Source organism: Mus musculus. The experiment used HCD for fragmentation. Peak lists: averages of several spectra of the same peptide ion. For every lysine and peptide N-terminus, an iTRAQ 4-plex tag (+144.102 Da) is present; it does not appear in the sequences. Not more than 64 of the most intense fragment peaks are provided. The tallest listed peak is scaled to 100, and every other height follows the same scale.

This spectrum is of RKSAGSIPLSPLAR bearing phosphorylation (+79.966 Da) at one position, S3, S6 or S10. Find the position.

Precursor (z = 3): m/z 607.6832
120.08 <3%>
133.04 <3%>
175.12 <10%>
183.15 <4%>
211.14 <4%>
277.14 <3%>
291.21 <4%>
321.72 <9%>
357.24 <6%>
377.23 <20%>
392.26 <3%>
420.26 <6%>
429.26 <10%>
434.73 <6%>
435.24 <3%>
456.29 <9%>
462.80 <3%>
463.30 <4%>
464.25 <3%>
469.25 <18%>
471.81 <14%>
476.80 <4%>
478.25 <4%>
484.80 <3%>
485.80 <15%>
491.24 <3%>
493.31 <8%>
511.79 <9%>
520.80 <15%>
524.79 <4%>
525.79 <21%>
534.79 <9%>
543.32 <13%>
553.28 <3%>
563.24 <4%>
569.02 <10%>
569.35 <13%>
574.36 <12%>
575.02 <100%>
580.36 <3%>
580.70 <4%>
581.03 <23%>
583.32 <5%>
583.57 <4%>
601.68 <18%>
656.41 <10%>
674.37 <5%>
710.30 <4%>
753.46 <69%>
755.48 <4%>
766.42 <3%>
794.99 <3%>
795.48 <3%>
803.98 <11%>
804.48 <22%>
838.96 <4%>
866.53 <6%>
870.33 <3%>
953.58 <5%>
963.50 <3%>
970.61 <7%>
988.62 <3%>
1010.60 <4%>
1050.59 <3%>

S3 is the modified position, so the peptide reads RKS(ph)AGSIPLSPLAR. Looking at b5²⁺ at 434.73, y9 at 953.58 and y10 at 1010.60, the match is with S3, not with S6. S3 accounts for y7²⁺ at 377.23, y6 at 656.41 and y7 at 753.46, which S10 cannot do.

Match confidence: 99%
Explained peaks:
y1 175.12
internal IP-CO 183.15
internal IP 211.14
b3-H3PO4²⁺ 321.72
b4-H3PO4²⁺ 357.24
y7²⁺ 377.23
b6-H3PO4²⁺ 429.26
b5²⁺ 434.73
y4 456.29
b6-H2O²⁺ 469.25
b6²⁺ 478.25
b7-H3PO4²⁺ 485.80
b7-H2O²⁺ 525.79
b7²⁺ 534.79
y5 543.32
precursor-H3PO4³⁺ 575.02
b8²⁺ 583.32
precursor-H2O³⁺ 601.68
y6 656.41
b10-H2O²⁺ 674.37
y7 753.46
y8 866.53
y9 953.58
b7-H3PO4 970.61
y10 1010.60